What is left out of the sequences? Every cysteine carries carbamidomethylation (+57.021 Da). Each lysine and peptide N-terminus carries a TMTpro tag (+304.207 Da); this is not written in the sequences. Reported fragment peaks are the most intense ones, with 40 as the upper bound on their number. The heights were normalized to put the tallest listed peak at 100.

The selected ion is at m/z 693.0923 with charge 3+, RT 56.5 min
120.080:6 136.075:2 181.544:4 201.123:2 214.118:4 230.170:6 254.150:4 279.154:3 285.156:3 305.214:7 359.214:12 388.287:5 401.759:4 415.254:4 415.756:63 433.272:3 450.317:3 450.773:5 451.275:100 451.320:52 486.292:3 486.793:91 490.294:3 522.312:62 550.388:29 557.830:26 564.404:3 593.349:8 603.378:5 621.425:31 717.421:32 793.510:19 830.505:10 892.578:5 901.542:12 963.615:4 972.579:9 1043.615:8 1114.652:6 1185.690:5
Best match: QGLNLAAAAAVTAAVK [near certain]
Modified residues: only the fixed ones; Calculated mass: 2076.2552 Da; Mass error: -0.1 ppm; Backbone bonds with an ion: 14 of 15; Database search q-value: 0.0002; Source protein: Receptor expression-enhancing protein 3 (Reep3, Q99KK1); Position in protein: 124-139
Identified fragments:
120.080 6 unassigned
136.075 2 unassigned
181.544 4 unassigned
201.123 2 unassigned
214.118 4 internal AAA
230.170 6 unassigned
254.150 4 unassigned
279.154 3 unassigned
285.156 3 internal GLN
305.214 7 cleaved tag
359.214 12 unassigned
388.287 5 unassigned
401.759 4 unassigned
415.254 4 unassigned
415.756 63 unassigned
433.272 3 b_1
450.317 3 unassigned
450.773 5 unassigned
451.275 100 unassigned
451.320 52 y_1
486.292 3 unassigned
486.793 91 unassigned
490.294 3 b_2
522.312 62 unassigned
550.388 29 y_2
557.830 26 unassigned
564.404 3 unassigned
593.349 8 unassigned
603.378 5 b_3
621.425 31 y_3
717.421 32 b_4
793.510 19 y_5
830.505 10 b_5
892.578 5 y_6
901.542 12 b_6
963.615 4 y_7
972.579 9 b_7
1043.615 8 b_8
1114.652 6 b_9
1185.690 5 b_10

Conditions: Sample organism: Mus musculus. Experimental condition: material: cerebellum; tmt mix: wild type and Fmr1 knockout. Enzyme used for proteolysis: trypsin. Fragment spectra were generated by HCD and measured on Orbitrap Eclipse.